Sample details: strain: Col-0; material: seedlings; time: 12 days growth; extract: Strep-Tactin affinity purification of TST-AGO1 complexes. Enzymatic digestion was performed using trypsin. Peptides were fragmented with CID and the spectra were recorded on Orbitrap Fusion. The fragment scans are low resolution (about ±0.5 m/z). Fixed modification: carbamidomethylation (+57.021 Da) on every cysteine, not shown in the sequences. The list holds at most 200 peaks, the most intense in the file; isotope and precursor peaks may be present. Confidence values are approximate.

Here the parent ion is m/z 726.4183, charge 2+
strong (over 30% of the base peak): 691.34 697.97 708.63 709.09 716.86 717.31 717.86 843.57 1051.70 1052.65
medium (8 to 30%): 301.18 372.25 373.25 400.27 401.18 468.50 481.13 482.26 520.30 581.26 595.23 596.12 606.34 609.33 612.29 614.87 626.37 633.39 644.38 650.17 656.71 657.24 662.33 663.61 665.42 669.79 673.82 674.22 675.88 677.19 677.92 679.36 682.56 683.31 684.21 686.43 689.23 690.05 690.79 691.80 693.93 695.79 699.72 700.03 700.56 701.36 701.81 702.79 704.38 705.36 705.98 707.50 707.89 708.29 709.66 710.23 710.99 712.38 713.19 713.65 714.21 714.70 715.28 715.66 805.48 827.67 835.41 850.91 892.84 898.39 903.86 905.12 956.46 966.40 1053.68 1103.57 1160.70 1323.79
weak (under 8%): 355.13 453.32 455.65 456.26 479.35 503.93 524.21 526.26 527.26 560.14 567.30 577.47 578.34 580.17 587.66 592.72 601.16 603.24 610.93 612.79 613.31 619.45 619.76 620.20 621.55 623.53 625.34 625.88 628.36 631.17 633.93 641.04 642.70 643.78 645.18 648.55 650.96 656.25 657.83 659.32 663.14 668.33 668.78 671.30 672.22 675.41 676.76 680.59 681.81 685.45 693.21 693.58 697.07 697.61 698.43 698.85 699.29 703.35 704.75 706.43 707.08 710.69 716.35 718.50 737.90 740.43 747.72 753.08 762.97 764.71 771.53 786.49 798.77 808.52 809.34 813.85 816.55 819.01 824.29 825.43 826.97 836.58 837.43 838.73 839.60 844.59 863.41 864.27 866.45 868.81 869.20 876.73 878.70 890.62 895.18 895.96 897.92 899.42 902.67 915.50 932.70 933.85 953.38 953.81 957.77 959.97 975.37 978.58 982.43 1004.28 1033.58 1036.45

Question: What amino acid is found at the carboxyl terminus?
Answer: It is lysine (K).

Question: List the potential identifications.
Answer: KYGFLPLIGGGTTK
Probability correct: 0.99

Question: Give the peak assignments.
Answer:
520.30,y6
609.33,b5
633.39,y7
717.86,prec-18^2+
843.57,y9
844.59,y9 13C
1103.57,b11 or y11
1160.70,y12
1323.79,y13

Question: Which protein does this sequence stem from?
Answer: NADH dehydrogenase [ubiquinone] 1 alpha subcomplex subunit 9, mitochondrial (At2g20360, Q9SK66), residues 239 to 252.

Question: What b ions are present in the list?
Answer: b5.